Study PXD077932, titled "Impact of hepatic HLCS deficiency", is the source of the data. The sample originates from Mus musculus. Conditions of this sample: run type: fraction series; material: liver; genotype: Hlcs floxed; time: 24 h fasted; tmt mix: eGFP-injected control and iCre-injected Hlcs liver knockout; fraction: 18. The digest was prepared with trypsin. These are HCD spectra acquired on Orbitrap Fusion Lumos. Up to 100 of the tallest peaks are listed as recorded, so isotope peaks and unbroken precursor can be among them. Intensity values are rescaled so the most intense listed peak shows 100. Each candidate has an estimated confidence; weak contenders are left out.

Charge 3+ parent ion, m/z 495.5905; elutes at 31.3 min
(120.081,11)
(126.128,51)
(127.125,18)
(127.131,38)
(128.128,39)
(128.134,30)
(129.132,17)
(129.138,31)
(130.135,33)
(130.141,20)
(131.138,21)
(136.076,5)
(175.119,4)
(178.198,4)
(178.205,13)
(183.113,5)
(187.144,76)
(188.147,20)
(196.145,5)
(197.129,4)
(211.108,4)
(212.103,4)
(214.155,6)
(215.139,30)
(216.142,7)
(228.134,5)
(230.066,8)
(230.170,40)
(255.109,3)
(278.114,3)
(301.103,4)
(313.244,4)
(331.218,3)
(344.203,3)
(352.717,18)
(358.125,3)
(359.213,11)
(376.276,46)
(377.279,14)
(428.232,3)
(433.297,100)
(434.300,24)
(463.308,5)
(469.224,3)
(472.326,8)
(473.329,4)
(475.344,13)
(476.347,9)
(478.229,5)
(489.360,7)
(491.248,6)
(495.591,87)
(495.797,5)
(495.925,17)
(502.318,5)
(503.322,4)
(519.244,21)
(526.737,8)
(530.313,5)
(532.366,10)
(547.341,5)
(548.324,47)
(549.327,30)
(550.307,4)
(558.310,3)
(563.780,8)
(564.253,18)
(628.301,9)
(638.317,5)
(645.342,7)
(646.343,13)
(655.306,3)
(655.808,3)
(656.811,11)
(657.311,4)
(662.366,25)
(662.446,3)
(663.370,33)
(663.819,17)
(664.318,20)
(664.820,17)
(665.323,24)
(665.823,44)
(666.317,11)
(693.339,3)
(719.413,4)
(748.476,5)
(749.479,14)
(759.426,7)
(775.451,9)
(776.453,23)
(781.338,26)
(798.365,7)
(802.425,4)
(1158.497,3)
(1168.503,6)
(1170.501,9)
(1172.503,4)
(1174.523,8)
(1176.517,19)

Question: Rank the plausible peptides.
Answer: (tmt)-EC(cam)FDRDGK(tmt)
Estimated confidence: high

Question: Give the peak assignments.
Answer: immonium F = 120.081, tag reporter = 126.128, tag reporter = 127.125, tag reporter = 127.131, tag reporter = 128.128, tag reporter = 128.134, tag reporter = 129.132, tag reporter = 129.138, tag reporter = 130.135, tag reporter = 130.141, tag reporter = 131.138, tag ion = 230.170, a1 = 331.218, y4-17^2+ = 344.203, y4^2+ = 352.717, b1 = 359.213, y1 = 376.276, y1 13C = 377.279, y2 = 433.297, y2 13C = 434.300, b5^2+ = 469.224, a2 = 491.248, precursor^3+ = 495.591, precursor^3+ 13C = 495.925, b2 = 519.244, b6^2+ = 526.737, y3-18 = 530.313, y3 = 548.324, y3 13C = 549.327, y7^2+ = 563.780, a3 = 638.317, b4 = 781.338, y5-17 = 802.425

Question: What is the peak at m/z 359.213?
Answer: The peak at m/z 359.213 is b1: the first residue (E), charge 1+.

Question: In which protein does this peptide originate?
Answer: Major vault protein (Mvp, Q9EQK5), residues 181 to 188.